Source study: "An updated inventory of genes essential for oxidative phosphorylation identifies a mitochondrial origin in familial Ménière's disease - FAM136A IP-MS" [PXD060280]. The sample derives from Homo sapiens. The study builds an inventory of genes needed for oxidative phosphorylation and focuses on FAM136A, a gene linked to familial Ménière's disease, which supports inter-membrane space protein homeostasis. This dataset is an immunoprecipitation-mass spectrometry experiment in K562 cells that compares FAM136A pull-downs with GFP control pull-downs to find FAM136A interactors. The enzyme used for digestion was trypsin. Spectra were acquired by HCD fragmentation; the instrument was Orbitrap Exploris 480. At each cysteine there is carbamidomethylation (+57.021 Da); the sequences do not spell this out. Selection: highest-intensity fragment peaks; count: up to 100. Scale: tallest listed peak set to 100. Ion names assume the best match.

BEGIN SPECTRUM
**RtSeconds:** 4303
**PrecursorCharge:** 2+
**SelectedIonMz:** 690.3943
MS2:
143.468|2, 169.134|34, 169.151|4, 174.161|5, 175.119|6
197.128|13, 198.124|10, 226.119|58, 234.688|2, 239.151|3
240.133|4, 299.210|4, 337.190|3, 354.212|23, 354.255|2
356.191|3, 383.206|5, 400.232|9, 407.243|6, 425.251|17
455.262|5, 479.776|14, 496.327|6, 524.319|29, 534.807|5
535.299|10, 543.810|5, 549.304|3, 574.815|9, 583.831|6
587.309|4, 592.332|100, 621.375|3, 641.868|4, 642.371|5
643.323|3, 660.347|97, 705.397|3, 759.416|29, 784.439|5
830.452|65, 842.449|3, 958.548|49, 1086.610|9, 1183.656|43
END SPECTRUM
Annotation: {"y10^2+": 592.332, "y5": 660.347, "y7": 830.452, "internal PQ": 226.119, "y8": 958.548, "y10": 1183.656, "a2": 169.134, "y6": 759.416, "internal PQKAV": 524.319, "internal PQK": 354.212, "internal PQKA": 425.251, "y8^2+": 479.776, "b2": 197.128, "y9-NH3^2+": 535.299, "internal PQ-CO": 198.124, "y3": 400.232, "y9": 1086.610, "y1": 175.119, "y11^2+ 13C": 642.371, "y9^2+": 543.810, "y3-NH3": 383.206, "internal KAV": 299.210, "y11^2+": 641.868, "b6": 621.375, "y5-NH3": 643.323}
Candidate: PVPQKAVPYPQR
Conf.: 0.99
Mods: none; Calculated mass: 1378.7721 Da; Explained intensity: 89%; Bonds covered: 9 of 11; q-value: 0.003; Specificity: one end was not made by the enzyme